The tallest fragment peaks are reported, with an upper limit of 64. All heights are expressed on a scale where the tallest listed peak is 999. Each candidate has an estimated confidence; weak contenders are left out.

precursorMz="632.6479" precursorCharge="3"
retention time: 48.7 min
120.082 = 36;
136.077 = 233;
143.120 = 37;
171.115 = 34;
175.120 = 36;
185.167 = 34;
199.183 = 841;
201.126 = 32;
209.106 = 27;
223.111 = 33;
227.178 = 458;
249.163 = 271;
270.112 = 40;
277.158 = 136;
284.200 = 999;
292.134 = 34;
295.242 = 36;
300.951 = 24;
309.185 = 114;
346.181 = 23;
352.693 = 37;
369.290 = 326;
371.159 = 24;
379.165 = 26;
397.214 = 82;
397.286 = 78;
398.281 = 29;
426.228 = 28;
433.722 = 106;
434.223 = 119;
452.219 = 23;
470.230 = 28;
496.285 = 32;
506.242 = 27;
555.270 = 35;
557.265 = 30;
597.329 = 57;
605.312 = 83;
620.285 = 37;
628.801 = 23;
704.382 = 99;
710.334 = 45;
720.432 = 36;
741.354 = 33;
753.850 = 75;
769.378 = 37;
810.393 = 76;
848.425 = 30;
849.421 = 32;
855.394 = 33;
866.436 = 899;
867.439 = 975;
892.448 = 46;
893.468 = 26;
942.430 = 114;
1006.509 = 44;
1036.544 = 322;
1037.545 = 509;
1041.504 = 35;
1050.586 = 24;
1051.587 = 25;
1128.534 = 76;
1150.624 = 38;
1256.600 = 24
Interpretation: IYISYQSVSNWENHR
Match confidence: 99%
Modifications: none; Formula: C85H122N24O26; Share of listed intensity explained: 16%; Cleavages seen: 12 of 14; Measured neutral mass: 1894.922 Da
Identified fragments:
* 175.120 = y1
* 426.228 = y3
* 555.270 = y4
* 741.354 = y5
* 855.394 = y6
* 942.430 = y7
* 1041.504 = y8
* 1128.534 = y9
* 1256.600 = y10
* 628.801 = y10++
* 710.334 = y11++
* 753.850 = y12++
* 810.393 = y13++
* 277.158 = b2
* 620.285 = y10-NH3++
* 249.163 = a2
* 136.077 = immonium Y
Probably co-isolated: IIGLPGDTVSYK (2+, m/z 631.86): b2 227.178, b3 284.200, y3 397.214, b4 397.286, y4 496.285, y5 597.329, y7 769.378, y8 866.436, y10 1036.544

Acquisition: Sample details: material: bacterial cells; medium: meat simulation medium; time: exponential growth phase. The sample was digested using trypsin. Fragmentation by HCD; spectra measured on Q Exactive HF-X.